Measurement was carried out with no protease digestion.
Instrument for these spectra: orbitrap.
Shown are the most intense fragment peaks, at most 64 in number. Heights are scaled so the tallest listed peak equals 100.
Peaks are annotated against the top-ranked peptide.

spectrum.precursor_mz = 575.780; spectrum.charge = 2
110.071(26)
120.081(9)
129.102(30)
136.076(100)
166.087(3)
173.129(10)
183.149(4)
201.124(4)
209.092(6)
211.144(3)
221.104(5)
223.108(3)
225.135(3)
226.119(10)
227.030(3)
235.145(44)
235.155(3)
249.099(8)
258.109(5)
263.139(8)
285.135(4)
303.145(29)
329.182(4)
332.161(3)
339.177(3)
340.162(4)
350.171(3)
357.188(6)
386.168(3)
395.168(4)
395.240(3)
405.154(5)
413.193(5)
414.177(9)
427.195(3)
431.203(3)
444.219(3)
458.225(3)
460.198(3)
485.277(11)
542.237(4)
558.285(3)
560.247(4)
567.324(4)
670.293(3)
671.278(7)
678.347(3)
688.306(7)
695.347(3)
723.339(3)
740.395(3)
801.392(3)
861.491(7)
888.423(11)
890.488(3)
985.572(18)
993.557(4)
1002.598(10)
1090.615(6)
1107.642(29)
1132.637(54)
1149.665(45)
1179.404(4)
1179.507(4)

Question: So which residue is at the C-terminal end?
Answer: That is phenylalanine (F).

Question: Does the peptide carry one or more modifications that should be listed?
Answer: No, none.

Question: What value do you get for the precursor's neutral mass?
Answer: 1149.545 Da, found by subtracting 1.00728 from the m/z and multiplying the difference by 2.

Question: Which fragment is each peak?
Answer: y1 +F at 166.087; y2 +H at 303.145; y3 +Q at 431.203; y4 +E at 560.247; y5 +Q at 688.306; y6 +L at 801.392; y7 +S at 888.423; b2 +VY at 263.139; b3 +S at 350.171; y2-18 at 285.135; y3-18 at 413.193; y3-17 at 414.177; y4-18 at 542.237; y5-18 at 670.293; y5-17 at 671.278; b3-18 at 332.161; a2 at 235.145; internal SL-28 at 173.129; internal SL at 201.124; internal QE at 258.109; internal SLQ at 329.182; internal QEQ at 386.168; internal EQH at 395.168; internal SLQE at 458.225; immonium H at 110.071; immonium F at 120.081; immonium Y at 136.076

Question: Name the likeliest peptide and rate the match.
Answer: VYSLQEQHF, confident, 99%